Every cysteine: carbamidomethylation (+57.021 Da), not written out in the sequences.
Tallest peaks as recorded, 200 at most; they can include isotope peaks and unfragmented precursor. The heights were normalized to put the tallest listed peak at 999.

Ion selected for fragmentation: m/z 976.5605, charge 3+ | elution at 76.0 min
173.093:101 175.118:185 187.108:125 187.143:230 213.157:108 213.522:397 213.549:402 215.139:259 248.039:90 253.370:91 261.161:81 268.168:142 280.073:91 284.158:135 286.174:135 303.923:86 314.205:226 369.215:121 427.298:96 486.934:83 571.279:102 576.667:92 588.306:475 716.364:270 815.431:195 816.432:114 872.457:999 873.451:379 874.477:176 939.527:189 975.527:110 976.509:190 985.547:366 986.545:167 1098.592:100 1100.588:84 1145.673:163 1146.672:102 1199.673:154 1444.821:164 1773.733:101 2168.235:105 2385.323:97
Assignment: TLVILSNHGPINLATLATLLGVQPSATGR
ID confidence: highly likely
Mods: none
Chemical formula: C130H223N37O39
Calculated mass: 2926.6604 Da
Intensity explained: 57%
Bonds covered: 11 of 28
Measured neutral mass: 2926.660 Da
Matched peaks:
* 175.118 = y1
* 588.306 = y6
* 716.364 = y7
* 815.431 = y8
* 872.457 = y9
* 985.547 = y10
* 1199.673 = y12
* 215.139 = b2
* 314.205 = b3
* 427.298 = b4
* 1145.673 = b11
* 571.279 = y6-NH3
* 939.527 = y19-H2O(2+)
* 187.143 = a2
* 173.093 = int. AT
* 213.157 = int. LV
* 286.174 = int. LAT
* 816.432 = y8+i
* 986.545 = y10+i
* 1146.672 = b11+i

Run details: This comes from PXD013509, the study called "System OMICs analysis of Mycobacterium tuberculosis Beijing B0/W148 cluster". Species: Mycobacterium tuberculosis. Cleavage enzyme: trypsin. Data acquired on Q Exactive.